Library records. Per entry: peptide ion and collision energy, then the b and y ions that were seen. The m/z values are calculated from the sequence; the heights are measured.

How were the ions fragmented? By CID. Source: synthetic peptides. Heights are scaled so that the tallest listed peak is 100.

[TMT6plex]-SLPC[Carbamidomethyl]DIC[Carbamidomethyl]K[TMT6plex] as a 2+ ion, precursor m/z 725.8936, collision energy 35
317.20 25 b1
376.28 7 y1
430.29 39 b2
511.25 5 y6^2+
536.31 16 y2
567.80 4 y7^2+
649.39 67 y3
687.37 2 b4
764.42 7 y4
802.40 65 b5
915.48 6 b6
924.45 5 y5
1021.50 100 y6
1075.51 5 b7
1134.58 12 y7

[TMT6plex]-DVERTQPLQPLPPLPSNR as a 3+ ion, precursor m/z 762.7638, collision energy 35
342.20 2 y6^2+
345.20 8 b1
365.21 3 b4^2+
376.19 3 y3
390.72 32 y7^2+
415.73 2 b5^2+
444.27 4 b2
473.25 17 y4
479.76 6 b6^2+
528.29 7 b7^2+
573.31 9 b3
584.83 20 b8^2+
586.33 3 y5
616.36 2 y11^2+
648.86 100 b9^2+
664.89 2 y12^2+
683.38 22 y6
697.39 50 b10^2+
728.92 3 y13^2+
729.41 6 b4
780.44 90 y7
802.45 7 b12^2+
830.46 2 b5
850.98 4 b13^2+
857.49 15 y15^2+
893.52 13 y8
907.52 31 b14^2+
922.01 3 y16^2+
956.05 3 b15^2+
958.52 7 b6
971.55 24 y17^2+
990.57 70 y9
999.56 4 b16^2+
1055.57 3 b7
1056.59 17 b17^2+
1118.63 6 y10
1168.65 6 b8
1231.72 1 y11
1296.71 13 b9
1328.77 5 y12
1506.85 13 b11
1557.87 1 y14

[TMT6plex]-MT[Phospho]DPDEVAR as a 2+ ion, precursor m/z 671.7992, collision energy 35
345.22 6 y3
361.21 3 b1
474.27 27 y4
542.22 10 b2
589.29 3 y5
657.25 48 b3
686.35 100 y6
801.37 43 y7
869.33 13 b5
998.37 5 b6
1097.44 3 b7
1168.48 3 b8

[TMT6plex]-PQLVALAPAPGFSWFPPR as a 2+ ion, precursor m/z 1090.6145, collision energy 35
369.22 2 y3
455.28 10 b2
516.29 1 y4
568.37 18 b3
667.43 27 b4
702.37 1 y5
721.88 1 y13^2+
738.47 36 b5
789.40 2 y6
851.56 49 b6
922.59 70 b7
936.47 2 y7
993.49 2 y8
1019.65 1 b8
1161.58 3 y10
1258.64 100 y11
1329.67 47 y12
1391.82 1 b12
1442.76 21 y13
1478.86 1 b13
1513.80 32 y14
1612.86 13 y15
1725.95 4 y16
1812.00 4 b15
1854.01 1 y17

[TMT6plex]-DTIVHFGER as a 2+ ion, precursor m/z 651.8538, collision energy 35
304.16 3 y2
323.16 2 y5^2+
345.20 71 b1
361.18 12 y3
398.23 61 b5^2+
446.24 45 b2
471.77 21 b6^2+
479.76 3 y8^2+
500.28 20 b7^2+
508.25 34 y4
559.33 87 b3
564.80 61 b8^2+
645.31 66 y5
658.40 85 b4
744.38 57 y6
795.46 69 b5
857.46 39 y7
942.52 23 b6
958.51 100 y8
999.55 8 b7
1128.59 70 b8

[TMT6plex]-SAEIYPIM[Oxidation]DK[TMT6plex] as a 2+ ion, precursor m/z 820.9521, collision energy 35
317.20 7 b1
376.28 72 y1
388.24 8 b2
491.30 7 y2
517.28 48 b3
630.37 58 b4
638.34 6 y3
751.42 2 y4
793.43 100 b5
848.47 57 y5
890.48 3 b6
1003.57 12 b7
1011.54 38 y6
1124.62 19 y7
1150.60 5 b8
1253.66 7 y8
1265.63 52 b9
1324.70 7 y9

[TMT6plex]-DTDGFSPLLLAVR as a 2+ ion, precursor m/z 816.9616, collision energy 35
345.22 14 y3
446.24 6 b2
458.31 3 y4
561.27 93 b3
571.39 3 y5
618.29 5 b4
644.87 6 y12^2+
765.36 12 b5
781.53 13 y7
852.39 14 b6
868.56 11 y8
1015.63 5 y9
1062.53 11 b8
1072.65 100 y10
1175.61 9 b9
1187.68 8 y11
1288.73 25 y12
1359.74 7 b11
1458.80 8 b12

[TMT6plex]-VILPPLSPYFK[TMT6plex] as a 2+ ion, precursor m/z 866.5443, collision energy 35
329.24 18 b1
376.28 3 y1
442.32 38 b2
523.34 4 y2
555.41 65 b3
589.34 15 y8^2+
652.46 2 b4
783.46 15 y4
870.49 2 y5
949.63 6 b7
983.58 4 y6
1080.63 8 y7
1177.68 100 y8
1290.77 13 y9
1356.81 2 b10
1403.85 8 y10

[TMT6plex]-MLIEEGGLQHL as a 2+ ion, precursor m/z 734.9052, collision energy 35
269.16 22 y2
361.21 6 b1
397.22 2 y3
474.29 9 b2
510.30 1 y4
567.32 2 y5
587.38 13 b3
624.35 14 y6
669.36 100 b10^2+
716.42 19 b4
753.39 6 y7
845.46 23 b5
882.43 5 y8
902.49 7 b6
959.51 31 b7
995.52 4 y9
1072.59 32 b8
1108.60 5 y10
1200.65 83 b9

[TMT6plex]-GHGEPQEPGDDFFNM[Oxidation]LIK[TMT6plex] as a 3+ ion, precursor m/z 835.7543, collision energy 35
376.28 57 y1
418.22 5 b6^2+
424.25 8 b2
432.26 3 y5^2+
481.27 5 b3
482.74 23 b7^2+
489.36 54 y2
505.80 3 y6^2+
531.26 3 b8^2+
579.33 3 y7^2+
602.44 33 y3
610.31 66 b4
617.29 13 b10^2+
636.85 2 y8^2+
707.37 5 b5
722.87 2 y10^2+
749.48 25 y4
821.87 15 b13^2+
863.52 31 y5
878.89 20 b14^2+
899.95 2 y13^2+
948.47 30 y14^2+
952.41 52 b15^2+
964.47 100 b7
1008.95 41 b16^2+
1010.59 21 y6
1013.00 3 y15^2+
1041.51 7 y16^2+
1065.49 87 b17^2+
1118.54 2 b9
1157.66 11 y7
1233.57 5 b10
1272.69 10 y8
1348.60 5 b11
1495.67 7 b12
1541.79 11 y11
1642.73 5 b13

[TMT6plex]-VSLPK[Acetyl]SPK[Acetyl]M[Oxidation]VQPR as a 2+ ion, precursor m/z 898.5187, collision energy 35
272.17 4 y2
329.24 32 b1
400.23 5 y3
416.27 52 b2
499.30 12 y4
500.77 3 y8^2+
529.35 88 b3
575.86 1 b8^2+
626.41 2 b4
634.34 15 y10^2+
646.33 3 y5
690.89 1 y11^2+
796.51 23 b5
816.44 3 y6
883.55 27 b6
913.49 15 y7
1000.52 19 y8
1150.70 7 b8
1170.63 4 y9
1267.68 100 y10
1297.74 2 b9
1380.77 10 y11
1396.81 3 b10
1467.80 29 y12
1524.87 6 b11

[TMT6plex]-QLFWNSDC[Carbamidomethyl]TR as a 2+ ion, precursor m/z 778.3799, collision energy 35
276.17 1 y2
358.23 51 b1
376.65 19 y6^2+
436.20 88 y3
471.31 43 b2
551.22 6 y4
618.38 63 b3
638.26 12 y5
752.30 33 y6
804.46 28 b4
918.50 24 b5
938.38 54 y7
1005.54 12 b6
1085.45 63 y8
1120.56 100 b7
1198.53 59 y9
1280.59 7 b8
1381.64 13 b9

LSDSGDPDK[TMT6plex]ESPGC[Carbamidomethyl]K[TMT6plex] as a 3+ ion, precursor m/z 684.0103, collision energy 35
316.15 2 b3
345.69 31 y4^2+
376.28 10 y1
389.21 5 y5^2+
403.18 2 b4
460.20 2 b5
536.31 12 y2
572.79 17 b9^2+
575.23 37 b6
593.33 18 y3
632.36 19 y7^2+
637.31 32 b10^2+
672.28 16 b7
690.38 47 y4
729.35 13 b12^2+
738.40 100 y9^2+
757.86 4 b13^2+
777.41 23 y5
787.31 7 b8
795.91 6 y10^2+
824.42 12 y11^2+
837.88 3 b14^2+
867.94 10 y12^2+
906.46 6 y6
925.45 11 y13^2+
968.97 2 y14^2+
1273.61 3 b10
1360.64 6 b11